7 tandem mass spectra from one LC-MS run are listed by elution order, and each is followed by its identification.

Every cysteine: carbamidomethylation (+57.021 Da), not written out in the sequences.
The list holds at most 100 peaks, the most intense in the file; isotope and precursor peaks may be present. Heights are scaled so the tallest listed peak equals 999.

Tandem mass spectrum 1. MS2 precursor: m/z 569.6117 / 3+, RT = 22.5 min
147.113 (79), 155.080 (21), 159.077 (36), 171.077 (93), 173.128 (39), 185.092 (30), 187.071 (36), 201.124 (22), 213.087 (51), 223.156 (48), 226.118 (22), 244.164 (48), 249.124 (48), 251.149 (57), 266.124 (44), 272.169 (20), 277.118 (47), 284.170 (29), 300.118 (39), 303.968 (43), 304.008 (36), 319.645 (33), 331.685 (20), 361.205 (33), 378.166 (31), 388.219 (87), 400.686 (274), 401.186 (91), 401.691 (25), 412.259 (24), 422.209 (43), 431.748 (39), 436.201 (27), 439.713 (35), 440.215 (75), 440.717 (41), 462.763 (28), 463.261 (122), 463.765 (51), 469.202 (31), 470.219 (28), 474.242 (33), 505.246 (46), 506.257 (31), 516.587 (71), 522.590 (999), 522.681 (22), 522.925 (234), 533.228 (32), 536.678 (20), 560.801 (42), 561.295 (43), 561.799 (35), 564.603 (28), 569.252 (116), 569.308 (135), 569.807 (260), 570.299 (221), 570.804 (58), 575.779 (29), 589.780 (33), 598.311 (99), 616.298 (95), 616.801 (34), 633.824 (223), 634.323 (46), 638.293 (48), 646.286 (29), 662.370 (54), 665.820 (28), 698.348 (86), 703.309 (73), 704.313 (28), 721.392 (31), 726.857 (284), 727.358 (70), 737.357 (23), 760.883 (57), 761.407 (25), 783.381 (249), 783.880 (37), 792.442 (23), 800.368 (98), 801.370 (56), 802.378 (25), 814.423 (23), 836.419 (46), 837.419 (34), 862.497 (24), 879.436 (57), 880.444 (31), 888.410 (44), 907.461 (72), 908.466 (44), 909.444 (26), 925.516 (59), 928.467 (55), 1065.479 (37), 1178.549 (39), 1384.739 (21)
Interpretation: DAPPREAVAPGGDQGGGR (0.90)
Modified residues: none; Formula: C69H111N25O26
Fragment ions: 159.077 = a2; 187.071 = b2; 400.686 = y9(2+); 401.186 = y9(2+) 13C; 401.691 = y9(2+) 13C2; 436.201 = y10(2+); 474.242 = y5; 646.286 = y7; 703.309 = y8; 704.313 = y8 13C; 737.357 = b7; 760.883 = y16(2+); 800.368 = y9; 801.370 = y9 13C; 802.378 = y9 13C2; 836.419 = b8; 837.419 = b8 13C; 907.461 = b9; 908.466 = b9 13C

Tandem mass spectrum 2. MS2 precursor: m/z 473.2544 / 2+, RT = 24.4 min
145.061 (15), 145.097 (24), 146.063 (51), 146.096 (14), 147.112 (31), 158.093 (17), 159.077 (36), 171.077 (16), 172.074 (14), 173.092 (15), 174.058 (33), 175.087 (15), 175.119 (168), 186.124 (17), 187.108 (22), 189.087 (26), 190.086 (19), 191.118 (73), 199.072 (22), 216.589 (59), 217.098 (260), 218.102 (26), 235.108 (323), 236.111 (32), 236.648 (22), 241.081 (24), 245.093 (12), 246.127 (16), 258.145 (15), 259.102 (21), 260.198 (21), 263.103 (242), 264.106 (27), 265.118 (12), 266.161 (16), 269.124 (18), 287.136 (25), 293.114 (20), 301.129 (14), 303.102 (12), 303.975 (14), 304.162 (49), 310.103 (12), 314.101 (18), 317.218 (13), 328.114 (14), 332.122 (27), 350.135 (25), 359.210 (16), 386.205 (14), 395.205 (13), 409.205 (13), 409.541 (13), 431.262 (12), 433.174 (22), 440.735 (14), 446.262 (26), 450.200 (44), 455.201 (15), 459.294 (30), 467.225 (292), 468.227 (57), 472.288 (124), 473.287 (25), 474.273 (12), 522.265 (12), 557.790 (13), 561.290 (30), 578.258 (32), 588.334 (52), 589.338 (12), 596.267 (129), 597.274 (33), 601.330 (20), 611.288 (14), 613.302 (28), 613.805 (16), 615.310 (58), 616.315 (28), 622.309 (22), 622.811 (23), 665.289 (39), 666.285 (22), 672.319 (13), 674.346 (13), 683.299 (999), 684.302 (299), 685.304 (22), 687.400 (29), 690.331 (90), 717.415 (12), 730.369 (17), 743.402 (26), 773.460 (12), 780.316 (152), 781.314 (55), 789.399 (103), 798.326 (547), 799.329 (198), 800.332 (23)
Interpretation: SGNVEAQLK (0.90)
Modified residues: none; Formula: C39H68N12O15
Fragment ions: 145.061 = b2; 147.112 = y1; 259.102 = b3; 260.198 = y2; 459.294 = y4; 588.334 = y5; 589.338 = y5 13C; 687.400 = y6
Probable co-eluting peptide: SAVEDEGLK, 2+, precursor 474.24. Ions: 159.077 = b2; 258.145 = b3; 317.218 = y3; 446.262 = y4; 561.290 = y5; 690.331 = y6; 789.399 = y7

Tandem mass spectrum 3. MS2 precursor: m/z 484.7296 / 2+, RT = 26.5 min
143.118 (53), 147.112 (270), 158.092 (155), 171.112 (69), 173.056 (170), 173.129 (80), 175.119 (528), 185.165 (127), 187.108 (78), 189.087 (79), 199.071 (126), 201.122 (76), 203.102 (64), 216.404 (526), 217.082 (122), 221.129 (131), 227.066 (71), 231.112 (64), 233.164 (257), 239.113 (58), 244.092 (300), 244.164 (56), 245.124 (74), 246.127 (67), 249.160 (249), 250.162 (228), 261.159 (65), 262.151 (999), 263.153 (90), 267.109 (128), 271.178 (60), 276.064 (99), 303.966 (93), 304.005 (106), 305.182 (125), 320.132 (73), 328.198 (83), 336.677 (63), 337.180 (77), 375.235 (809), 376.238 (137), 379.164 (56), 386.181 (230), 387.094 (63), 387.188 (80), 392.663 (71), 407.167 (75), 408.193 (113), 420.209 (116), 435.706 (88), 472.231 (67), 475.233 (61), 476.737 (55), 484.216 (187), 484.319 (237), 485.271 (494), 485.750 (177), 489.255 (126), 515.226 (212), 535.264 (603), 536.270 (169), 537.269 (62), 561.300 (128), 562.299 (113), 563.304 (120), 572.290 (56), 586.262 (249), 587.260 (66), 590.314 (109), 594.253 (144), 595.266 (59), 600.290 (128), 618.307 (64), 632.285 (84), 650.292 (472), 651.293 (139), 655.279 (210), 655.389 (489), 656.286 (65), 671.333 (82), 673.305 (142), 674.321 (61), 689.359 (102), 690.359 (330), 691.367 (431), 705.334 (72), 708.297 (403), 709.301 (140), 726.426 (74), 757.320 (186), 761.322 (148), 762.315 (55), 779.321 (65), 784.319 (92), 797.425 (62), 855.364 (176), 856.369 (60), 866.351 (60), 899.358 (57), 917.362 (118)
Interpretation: LFNGECTK (0.90)
Modified residues: only the fixed ones; Formula: C41H65N11O14S
Fragment ions: 147.112 = y1; 233.164 = a2; 261.159 = b2; 408.193 = y3; 594.253 = y5; 708.297 = y6; 709.301 = y6 13C; 855.364 = y7; 856.369 = y7 13C
Probable co-eluting peptide: TFHEASEDCISR, 3+, precursor 484.55. Ions: 175.119 = y1; 262.151 = y2; 375.235 = y3; 386.181 = b3; 515.226 = b4; 535.264 = y4; 586.262 = b5; 650.292 = y5; 917.362 = b8

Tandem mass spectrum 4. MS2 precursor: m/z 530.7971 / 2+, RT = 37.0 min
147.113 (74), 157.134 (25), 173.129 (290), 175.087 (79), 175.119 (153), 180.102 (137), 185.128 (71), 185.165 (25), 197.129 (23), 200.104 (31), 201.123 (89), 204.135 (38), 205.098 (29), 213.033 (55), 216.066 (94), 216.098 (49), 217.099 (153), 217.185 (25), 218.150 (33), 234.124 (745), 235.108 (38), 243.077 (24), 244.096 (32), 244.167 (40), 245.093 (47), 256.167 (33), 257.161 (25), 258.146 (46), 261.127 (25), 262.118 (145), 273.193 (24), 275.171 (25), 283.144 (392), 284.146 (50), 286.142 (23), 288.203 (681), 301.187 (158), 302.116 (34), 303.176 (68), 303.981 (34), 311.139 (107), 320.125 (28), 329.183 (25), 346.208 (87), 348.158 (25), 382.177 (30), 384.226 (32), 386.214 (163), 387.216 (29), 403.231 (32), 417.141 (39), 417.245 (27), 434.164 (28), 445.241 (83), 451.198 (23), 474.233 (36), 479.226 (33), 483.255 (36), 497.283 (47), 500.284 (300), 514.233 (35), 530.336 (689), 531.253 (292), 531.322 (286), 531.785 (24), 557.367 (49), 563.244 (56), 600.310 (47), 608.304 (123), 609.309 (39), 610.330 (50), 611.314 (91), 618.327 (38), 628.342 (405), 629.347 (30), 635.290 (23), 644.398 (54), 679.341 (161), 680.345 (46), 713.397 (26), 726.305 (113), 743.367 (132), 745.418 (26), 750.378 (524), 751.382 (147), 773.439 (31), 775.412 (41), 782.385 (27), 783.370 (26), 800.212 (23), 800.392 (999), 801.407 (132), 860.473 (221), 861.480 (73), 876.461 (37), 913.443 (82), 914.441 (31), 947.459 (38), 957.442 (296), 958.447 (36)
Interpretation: SLSESPVITK (0.90)
Modified residues: none; Formula: C46H81N11O17
Fragment ions: 147.113 = y1; 173.129 = a2; 201.123 = b2; 557.367 = y5; 644.398 = y6; 773.439 = y7; 860.473 = y8; 861.480 = y8 13C
Probable co-eluting peptide: NFGDQPDIR, 2+, precursor 531.25. Ions: 175.119 = y1; 262.118 = b2; 288.203 = y2; 403.231 = y3; 434.164 = b4; 500.284 = y4; 628.342 = y5; 743.367 = y6; 800.392 = y7; 947.459 = y8

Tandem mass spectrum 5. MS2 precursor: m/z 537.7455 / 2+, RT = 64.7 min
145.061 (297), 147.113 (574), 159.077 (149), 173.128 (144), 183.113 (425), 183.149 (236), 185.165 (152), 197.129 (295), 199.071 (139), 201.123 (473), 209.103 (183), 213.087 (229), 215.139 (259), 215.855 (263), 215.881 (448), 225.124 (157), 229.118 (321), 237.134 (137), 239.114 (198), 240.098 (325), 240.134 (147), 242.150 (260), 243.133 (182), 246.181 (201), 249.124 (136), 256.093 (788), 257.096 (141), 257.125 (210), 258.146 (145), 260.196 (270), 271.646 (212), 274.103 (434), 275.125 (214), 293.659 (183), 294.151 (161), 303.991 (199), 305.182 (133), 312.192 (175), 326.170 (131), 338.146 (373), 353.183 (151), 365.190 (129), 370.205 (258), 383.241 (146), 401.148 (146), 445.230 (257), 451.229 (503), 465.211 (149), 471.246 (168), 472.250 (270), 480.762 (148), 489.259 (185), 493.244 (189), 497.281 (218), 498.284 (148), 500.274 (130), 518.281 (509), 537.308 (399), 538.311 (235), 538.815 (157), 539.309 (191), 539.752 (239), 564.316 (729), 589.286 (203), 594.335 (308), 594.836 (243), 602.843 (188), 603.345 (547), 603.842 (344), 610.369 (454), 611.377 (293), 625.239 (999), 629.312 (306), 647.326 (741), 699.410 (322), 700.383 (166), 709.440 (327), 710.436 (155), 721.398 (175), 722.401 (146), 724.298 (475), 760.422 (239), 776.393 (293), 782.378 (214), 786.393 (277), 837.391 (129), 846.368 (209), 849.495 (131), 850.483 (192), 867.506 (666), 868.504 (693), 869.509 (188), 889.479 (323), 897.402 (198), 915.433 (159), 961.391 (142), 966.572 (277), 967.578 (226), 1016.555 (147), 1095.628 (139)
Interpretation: LDFEEFM[Oxidation]K (0.90)
Modified residues: oxidation on M7; Formula: C49H71N9O16S
Fragment ions: 147.113 = y1; 201.123 = a2; 229.118 = b2; 294.151 = y2; 846.368 = y6; 897.402 = y7-CH4SO; 961.391 = y7
Probable co-eluting peptide: GSEIQQVGTVLNHVK, 3+, precursor 536.96. Ions: 145.061 = b2; 246.181 = y2; 274.103 = b3; 383.241 = y3; 497.281 = y4; 610.369 = y5; 709.440 = y6; 867.506 = y8; 966.572 = y9

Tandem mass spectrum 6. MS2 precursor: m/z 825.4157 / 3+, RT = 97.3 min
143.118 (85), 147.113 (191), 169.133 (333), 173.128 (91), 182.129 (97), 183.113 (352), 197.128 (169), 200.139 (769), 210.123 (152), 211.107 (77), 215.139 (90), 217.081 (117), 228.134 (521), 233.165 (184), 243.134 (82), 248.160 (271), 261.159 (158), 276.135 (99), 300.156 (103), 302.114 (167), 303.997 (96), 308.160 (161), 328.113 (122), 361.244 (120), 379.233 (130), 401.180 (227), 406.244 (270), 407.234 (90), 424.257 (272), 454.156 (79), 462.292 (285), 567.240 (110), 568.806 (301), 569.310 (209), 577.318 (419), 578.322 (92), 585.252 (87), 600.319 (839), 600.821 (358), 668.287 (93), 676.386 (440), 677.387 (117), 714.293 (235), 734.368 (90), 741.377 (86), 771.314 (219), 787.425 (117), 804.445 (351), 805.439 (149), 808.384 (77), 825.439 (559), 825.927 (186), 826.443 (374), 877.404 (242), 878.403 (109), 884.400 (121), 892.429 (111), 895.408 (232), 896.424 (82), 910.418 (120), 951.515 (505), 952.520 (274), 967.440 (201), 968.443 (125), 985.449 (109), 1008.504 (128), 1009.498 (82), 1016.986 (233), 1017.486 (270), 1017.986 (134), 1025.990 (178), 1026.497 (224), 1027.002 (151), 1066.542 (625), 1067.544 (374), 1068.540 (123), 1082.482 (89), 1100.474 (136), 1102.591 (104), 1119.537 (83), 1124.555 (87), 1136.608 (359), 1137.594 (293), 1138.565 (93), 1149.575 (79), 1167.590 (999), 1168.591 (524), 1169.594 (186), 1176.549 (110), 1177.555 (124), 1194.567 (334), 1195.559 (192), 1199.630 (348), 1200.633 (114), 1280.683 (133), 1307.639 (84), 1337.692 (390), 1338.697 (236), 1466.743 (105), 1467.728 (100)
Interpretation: QVPVPDDGSLEGLTDFQVDTLTK (0.99)
Modified residues: none; Formula: C108H172N26O40
Fragment ions: 147.113 = y1; 169.133 = internal-VP-CO; 197.128 = internal-VP; 200.139 = a2; 210.123 = b2-H2O; 211.107 = b2-NH3; 215.139 = internal-LT; 217.081 = internal-TD; 228.134 = b2; 243.134 = internal-LE; 248.160 = y2; 276.135 = internal-FQ; 300.156 = internal-LEG; 308.160 = b3-NH3; 328.113 = internal-PDD; 361.244 = y3; 406.244 = b4-H2O; 407.234 = b4-NH3; 424.257 = b4; 462.292 = y4; 577.318 = y5; 578.322 = y5 13C; 585.252 = internal-PDDGSL; 676.386 = y6; 677.387 = y6 13C; 787.425 = y7-NH3; 804.445 = y7; 808.384 = b8; 877.404 = b9-H2O; 878.403 = b9-H2O 13C; 895.408 = b9; 951.515 = y8; 952.520 = y8 13C; 1008.504 = b10; 1016.986 = y19-H2O(2+); 1017.486 = y19-H2O(2+) 13C; 1017.986 = y19-H2O(2+) 13C2; 1025.990 = y19(2+); 1026.497 = y19(2+) 13C; 1027.002 = y19(2+) 13C2; 1066.542 = y9; 1067.544 = y9 13C; 1068.540 = y9 13C2; 1119.537 = b11-H2O; 1149.575 = y10-H2O; 1167.590 = y10; 1168.591 = y10 13C; 1169.594 = y10 13C2; 1176.549 = b12-H2O; 1177.555 = b12-H2O 13C; 1194.567 = b12; 1280.683 = y11; 1307.639 = b13; 1337.692 = y12; 1338.697 = y12 13C; 1466.743 = y13

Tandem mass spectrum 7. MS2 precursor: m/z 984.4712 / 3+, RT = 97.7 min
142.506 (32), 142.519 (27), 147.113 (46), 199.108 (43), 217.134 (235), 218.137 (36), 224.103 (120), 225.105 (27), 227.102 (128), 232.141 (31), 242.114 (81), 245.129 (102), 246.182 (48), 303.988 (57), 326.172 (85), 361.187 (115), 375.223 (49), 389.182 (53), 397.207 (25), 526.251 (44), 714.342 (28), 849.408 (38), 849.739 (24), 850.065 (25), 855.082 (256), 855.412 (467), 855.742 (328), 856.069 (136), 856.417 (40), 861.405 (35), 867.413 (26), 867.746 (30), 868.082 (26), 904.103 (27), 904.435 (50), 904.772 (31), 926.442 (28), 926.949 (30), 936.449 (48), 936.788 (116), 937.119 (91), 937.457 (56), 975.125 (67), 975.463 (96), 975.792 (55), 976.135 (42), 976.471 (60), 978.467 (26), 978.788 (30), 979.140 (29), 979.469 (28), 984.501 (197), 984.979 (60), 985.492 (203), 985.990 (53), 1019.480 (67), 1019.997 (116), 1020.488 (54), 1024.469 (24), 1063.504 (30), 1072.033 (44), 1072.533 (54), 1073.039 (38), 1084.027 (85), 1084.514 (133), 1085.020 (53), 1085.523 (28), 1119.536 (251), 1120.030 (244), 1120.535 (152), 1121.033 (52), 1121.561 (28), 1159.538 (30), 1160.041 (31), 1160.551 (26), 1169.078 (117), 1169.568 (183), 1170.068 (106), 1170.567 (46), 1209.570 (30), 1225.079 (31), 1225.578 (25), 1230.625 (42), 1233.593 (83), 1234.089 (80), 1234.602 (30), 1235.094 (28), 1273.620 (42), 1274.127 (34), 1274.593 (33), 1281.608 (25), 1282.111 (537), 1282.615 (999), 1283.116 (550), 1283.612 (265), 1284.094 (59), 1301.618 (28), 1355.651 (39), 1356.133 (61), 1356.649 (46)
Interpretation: GSPFPEVAESVQQELESYRAQEDEVK (0.90)
Modified residues: none; Formula: C127H195N33O48
Fragment ions: 147.113 = y1; 224.103 = b3-H2O; 225.105 = b3-H2O 13C; 242.114 = b3; 246.182 = y2; 326.172 = internal-PEV; 361.187 = a4; 375.223 = y3; 389.182 = b4; 397.207 = internal-PEVA; 526.251 = internal-PEVAE; 714.342 = b7; 904.103 = y23(3+); 904.435 = y23(3+) 13C; 904.772 = y23(3+) 13C2; 926.442 = y15(2+); 926.949 = y15(2+) 13C; 936.449 = y24(3+); 936.788 = y24(3+) 13C; 937.119 = y24(3+) 13C2; 937.457 = y24(3+) 13C3; 978.467 = precursor-H2O(3+); 978.788 = precursor-NH3(3+); 1019.480 = y17(2+); 1084.027 = y18(2+); 1119.536 = y19(2+); 1120.030 = y19(2+) 13C; 1120.535 = y19(2+) 13C2; 1121.033 = y19(2+) 13C3; 1169.078 = y20(2+); 1233.593 = y21(2+); 1234.089 = y21(2+) 13C; 1234.602 = y21(2+) 13C2; 1235.094 = y21(2+) 13C3; 1273.620 = y22-NH3(2+); 1274.127 = y22-NH3(2+) 13C; 1282.111 = y22(2+); 1282.615 = y22(2+) 13C; 1283.116 = y22(2+) 13C2; 1283.612 = y22(2+) 13C3; 1355.651 = y23(2+)

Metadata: organism=Bos taurus. Sample conditions: material: testes parenchyma. Protein cleavage by trypsin. The peptide ions were fragmented by HCD; the mass spectrometer was Q Exactive.